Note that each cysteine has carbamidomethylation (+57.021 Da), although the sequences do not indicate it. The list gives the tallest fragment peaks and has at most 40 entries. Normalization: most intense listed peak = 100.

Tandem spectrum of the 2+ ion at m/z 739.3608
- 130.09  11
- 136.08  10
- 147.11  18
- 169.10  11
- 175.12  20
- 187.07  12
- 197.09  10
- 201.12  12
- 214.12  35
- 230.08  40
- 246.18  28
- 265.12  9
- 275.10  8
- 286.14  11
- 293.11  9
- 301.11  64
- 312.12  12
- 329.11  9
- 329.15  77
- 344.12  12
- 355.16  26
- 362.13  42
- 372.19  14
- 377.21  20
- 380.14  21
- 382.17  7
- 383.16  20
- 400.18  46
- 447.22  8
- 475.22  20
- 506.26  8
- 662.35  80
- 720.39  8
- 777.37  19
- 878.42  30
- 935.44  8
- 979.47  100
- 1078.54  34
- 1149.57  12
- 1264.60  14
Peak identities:
ion	m/z
y1	175.12
y3	377.21
y4	506.26
y6	662.35
y7	777.37
y8	878.42
y9	979.47
y10	1078.54
y11	1149.57
y12	1264.60
b2	214.12
b3	329.15
b4	400.18
b2-NH3	197.09
b3-NH3	312.12
b4-H2O	382.17
b4-NH3	383.16
a4	372.19
internal DA	187.07
internal VT	201.12
internal ND	230.08
internal DAV	286.14
internal NDA	301.11
Top candidate: VNDAVTTDGVQ[Deamidated]TTR [99%]
Modifications: deamidation on Q11
Formula: C59H100N18O26
Calculated monoisotopic mass: 1476.7056 Da
Cleavages seen: 10 of 13

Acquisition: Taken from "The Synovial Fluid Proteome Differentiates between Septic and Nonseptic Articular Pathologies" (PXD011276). The sample material stems from Equus caballus. Experimental condition: material: synovial fluid; health: osteochondrosis; extract: ProteoMiner low-abundance protein enrichment, on-bead tryptic digest. Proteolytic enzyme: trypsin. Run on Q Exactive.